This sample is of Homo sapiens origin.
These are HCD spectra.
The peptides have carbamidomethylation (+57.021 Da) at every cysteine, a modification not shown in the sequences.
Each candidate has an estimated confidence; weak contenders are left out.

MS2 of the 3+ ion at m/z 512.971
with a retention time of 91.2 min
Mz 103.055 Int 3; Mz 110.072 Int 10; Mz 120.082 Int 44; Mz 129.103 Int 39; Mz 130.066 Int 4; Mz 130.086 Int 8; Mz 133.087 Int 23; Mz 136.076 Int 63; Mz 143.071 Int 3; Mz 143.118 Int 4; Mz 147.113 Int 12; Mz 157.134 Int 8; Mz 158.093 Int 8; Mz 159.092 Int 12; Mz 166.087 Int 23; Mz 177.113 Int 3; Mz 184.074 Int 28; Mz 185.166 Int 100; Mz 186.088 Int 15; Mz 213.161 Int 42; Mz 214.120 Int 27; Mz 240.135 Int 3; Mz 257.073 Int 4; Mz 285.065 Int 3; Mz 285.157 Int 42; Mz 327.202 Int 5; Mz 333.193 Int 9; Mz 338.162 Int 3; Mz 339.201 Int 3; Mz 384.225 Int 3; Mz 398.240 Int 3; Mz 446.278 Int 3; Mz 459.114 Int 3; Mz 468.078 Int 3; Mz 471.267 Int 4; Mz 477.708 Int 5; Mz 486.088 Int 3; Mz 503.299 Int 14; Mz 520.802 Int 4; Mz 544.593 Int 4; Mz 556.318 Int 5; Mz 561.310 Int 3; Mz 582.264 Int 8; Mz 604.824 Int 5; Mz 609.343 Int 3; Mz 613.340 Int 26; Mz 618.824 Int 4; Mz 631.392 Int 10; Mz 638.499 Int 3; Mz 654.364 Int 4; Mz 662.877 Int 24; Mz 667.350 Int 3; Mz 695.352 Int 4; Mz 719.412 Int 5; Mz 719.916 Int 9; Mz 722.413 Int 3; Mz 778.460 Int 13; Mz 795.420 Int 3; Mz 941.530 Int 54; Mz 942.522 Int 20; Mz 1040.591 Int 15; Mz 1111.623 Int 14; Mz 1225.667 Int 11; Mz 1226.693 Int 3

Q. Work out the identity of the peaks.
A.
| m/z | ion |
|---|---|
| 120.082 | imm F |
| 129.103 | y1-18 |
| 130.086 | y1-17 |
| 136.076 | imm Y |
| 147.113 | y1 |
| 158.093 | internal NA-28 |
| 159.092 | imm W |
| 185.166 | a2 |
| 186.088 | internal NA |
| 213.161 | b2 |
| 214.120 | internal VN |
| 285.157 | internal VNA |
| 327.202 | internal LVN |
| 333.193 | y2 |
| 384.225 | internal VNAV |
| 398.240 | internal LVNA |
| 446.278 | y3 |
| 471.267 | y7(2+) |
| 503.299 | y4 |
| 520.802 | y8(2+) |
| 556.318 | y9(2+) |
| 604.824 | y10-17(2+) |
| 613.340 | y10(2+) |
| 631.392 | y5 |
| 654.364 | y11-17(2+) |
| 662.877 | y11(2+) |
| 719.412 | y12(2+) |
| 778.460 | y6 |
| 941.530 | y7 |
| 1040.591 | y8 |
| 1111.623 | y9 |
| 1225.667 | y10 |

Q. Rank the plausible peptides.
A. {"VLVNAVYFKGLWK": 0.99}

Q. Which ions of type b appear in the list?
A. b2.

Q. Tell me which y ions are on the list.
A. y1, y2, y3, y4, y5, y6, y7, y8, y9, y10, y11 and y12.

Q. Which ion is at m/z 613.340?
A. m/z 613.340 is labelled y10(2+), which refers to the last 10 residues (NAVYFKGLWK), charge 2+.

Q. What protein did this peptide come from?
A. Glia-derived nexin (SERPINE2, P07093), residues 182 to 194.